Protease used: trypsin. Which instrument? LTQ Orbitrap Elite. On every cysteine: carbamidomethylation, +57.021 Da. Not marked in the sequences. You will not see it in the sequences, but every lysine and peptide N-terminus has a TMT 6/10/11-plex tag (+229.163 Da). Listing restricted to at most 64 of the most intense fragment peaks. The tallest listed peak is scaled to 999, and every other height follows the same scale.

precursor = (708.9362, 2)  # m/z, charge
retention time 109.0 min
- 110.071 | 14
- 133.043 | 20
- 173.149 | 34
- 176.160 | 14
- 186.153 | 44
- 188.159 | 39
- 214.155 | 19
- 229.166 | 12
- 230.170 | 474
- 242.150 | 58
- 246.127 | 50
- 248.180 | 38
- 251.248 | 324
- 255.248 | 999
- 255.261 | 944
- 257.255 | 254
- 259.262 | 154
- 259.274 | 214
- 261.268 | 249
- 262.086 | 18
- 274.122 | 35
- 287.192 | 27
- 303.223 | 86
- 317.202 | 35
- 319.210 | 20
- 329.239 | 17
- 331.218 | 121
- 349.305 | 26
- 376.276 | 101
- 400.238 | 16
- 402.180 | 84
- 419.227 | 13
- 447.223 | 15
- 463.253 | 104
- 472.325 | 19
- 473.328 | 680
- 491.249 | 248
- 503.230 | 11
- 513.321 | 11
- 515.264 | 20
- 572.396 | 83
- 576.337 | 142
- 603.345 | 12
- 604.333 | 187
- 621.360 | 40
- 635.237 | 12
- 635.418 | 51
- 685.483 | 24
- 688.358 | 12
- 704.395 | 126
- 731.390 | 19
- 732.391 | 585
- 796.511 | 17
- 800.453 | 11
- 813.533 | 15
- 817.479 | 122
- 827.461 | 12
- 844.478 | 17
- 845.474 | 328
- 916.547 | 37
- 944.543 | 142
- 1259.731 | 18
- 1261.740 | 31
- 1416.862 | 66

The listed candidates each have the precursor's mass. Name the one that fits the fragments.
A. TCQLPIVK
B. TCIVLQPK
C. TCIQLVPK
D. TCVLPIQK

Answer: C
The matched b and y ions number 5 for A, 7 for B, 11 for C and 4 for D.

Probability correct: 99%
Fragment matches: 376.28 y1; 473.33 y2; 572.40 y3; 685.48 y4; 813.53 y5; 331.22 b1; 491.25 b2; 604.33 b3; 732.39 b4; 845.47 b5; 944.54 b6; 796.51 y5-NH3; 827.46 b5-H2O; 303.22 a1; 463.25 a2; 576.34 a3; 704.40 a4; 817.48 a5; 916.55 a6; 1416.86 precursor; 402.18 internal CIQ; 515.26 internal CIQL; 133.04 immonium C(cam); 230.17 whole tag